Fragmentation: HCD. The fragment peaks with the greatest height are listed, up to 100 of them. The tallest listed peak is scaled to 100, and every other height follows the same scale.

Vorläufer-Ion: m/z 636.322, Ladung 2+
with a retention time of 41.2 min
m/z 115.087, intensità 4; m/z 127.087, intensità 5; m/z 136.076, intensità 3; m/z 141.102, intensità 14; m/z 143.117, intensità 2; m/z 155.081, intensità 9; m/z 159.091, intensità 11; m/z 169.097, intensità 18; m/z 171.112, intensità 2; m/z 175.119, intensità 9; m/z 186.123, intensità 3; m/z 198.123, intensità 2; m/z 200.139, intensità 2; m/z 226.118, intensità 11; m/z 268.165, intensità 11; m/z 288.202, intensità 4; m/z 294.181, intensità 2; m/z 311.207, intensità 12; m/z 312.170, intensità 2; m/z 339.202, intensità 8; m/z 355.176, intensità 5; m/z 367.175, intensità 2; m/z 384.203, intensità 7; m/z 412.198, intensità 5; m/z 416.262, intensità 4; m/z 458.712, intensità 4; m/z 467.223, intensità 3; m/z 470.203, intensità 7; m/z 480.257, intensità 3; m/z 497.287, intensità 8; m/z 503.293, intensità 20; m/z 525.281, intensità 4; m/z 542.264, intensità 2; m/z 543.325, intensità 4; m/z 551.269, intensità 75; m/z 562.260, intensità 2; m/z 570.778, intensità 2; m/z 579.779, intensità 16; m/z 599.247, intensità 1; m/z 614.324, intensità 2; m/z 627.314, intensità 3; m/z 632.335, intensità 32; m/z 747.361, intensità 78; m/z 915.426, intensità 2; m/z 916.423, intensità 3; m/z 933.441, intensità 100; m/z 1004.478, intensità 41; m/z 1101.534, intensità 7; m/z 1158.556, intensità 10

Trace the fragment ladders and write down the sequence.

Precursor (2+) at m/z 636.322: neutral mass 1270.629 Da.

Here is the y series, read from the C-terminus and starting from water plus a proton (19.018):
y1 175.119: +156.101 = R
y2 288.202: +113.083 = L/I
y3 416.262: +128.060 = Q
y4 503.293: +87.031 = S
y5 632.335: +129.042 = E
y6 747.361: +115.026 = D
y7 933.441: +186.080 = W
y8 1004.478: +71.037 = A
y9 1101.534: +97.056 = P
y10 1158.556: +57.022 = G
What is left from the last y ion to MH+: 113.08 = L/I

b series, N-terminal residue first, counted from a proton (1.007):
b2 171.112: +170.105 = a gap that may be A + V, or G + L/I (this step gives no order)
b3 268.165: +97.053 = P
b4 339.202: +71.037 = A
b5 525.281: +186.079 = W

It matches LGPAWDESQLR, which is 1270.631 Da by calculation. These steps cannot tell L from I.

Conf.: 0.99
Fragment matches: y7 933.441, y6 747.361, y9++ 551.269, y8 1004.478, y5 632.335, y4 503.293, internal PA 169.097, y10++ 579.779, internal PA-CO 141.102, a4 311.207, internal GPA 226.118, imm. W 159.091, b3 268.165, y10 1158.556, y1 175.119, internal GP 155.081, b4 339.202, a5 497.287, y9 1101.534, internal PAWD 470.203, internal GPAW 412.198, internal GP-CO 127.087, internal PAW 355.176, b5 525.281, y7-NH3++ 458.712, y2 288.202, y3 416.262, precursor-H2O++ 627.314, y7++ 467.223, y7-NH3 916.423, y5-H2O 614.324, y9-H2O++ 542.264, b2 171.112, y7-H2O 915.426, y10-H2O++ 570.778, a2 143.117, internal PAWDE 599.247